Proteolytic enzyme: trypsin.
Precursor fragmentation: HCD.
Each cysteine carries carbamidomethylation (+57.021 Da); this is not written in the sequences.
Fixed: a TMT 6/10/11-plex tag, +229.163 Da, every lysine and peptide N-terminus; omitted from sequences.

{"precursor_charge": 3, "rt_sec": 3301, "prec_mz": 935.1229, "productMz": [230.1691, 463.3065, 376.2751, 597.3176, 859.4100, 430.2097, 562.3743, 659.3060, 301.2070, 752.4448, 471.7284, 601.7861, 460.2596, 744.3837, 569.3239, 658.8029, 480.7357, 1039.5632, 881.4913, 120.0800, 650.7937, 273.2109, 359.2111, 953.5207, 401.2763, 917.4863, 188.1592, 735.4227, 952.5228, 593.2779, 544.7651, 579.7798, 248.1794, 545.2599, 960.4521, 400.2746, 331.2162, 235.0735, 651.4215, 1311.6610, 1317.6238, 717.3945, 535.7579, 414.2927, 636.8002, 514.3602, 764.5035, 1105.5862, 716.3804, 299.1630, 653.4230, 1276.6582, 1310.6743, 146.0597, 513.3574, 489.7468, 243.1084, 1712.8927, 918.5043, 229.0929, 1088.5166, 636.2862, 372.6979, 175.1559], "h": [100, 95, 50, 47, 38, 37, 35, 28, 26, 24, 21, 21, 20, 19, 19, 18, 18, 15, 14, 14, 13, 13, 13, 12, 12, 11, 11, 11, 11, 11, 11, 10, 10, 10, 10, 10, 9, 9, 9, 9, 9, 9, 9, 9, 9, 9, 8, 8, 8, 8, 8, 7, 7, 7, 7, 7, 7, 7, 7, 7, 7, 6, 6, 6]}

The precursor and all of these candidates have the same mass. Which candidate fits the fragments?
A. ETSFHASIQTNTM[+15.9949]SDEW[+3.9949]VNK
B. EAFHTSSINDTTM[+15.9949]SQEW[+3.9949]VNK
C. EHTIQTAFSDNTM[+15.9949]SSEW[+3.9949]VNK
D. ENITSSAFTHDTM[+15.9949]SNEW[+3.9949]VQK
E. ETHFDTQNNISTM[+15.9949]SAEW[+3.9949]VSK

E
Matches (b and y ions) = 3 for A, 2 for B, 4 for C, 2 for D and 21 for E.

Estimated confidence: probable
Peak assignments: imm. F = 120.0800 | NN internal = 229.0929 | cleaved tag = 230.1691 | M[+15.9949]S internal = 235.0735 | QN internal = 243.1084 | b3^2+ = 299.1630 | a1 = 331.2162 | b1 = 359.2111 | b4^2+ = 372.6979 | y1 = 376.2751 | b5^2+ = 430.2097 | b2 = 460.2596 | y2 = 463.3065 | b6-H2O^2+ = 471.7284 | b6^2+ = 480.7357 | b7-H2O^2+ = 535.7579 | b7^2+ = 544.7651 | y3 = 562.3743 | a3 = 569.3239 | b8-NH3^2+ = 593.2779 | b3 = 597.3176 | b8^2+ = 601.7861 | b9^2+ = 658.8029 | b9^2+ M+1 = 659.3060 | y4-NH3 = 735.4227 | b4 = 744.3837 | y4 = 752.4448 | b5 = 859.4100 | y5 = 881.4913 | y6 = 952.5228 | y6 M+1 = 953.5207 | b6 = 960.4521 | y7 = 1039.5632 | b7 = 1088.5166 | y10-CH4SO = 1310.6743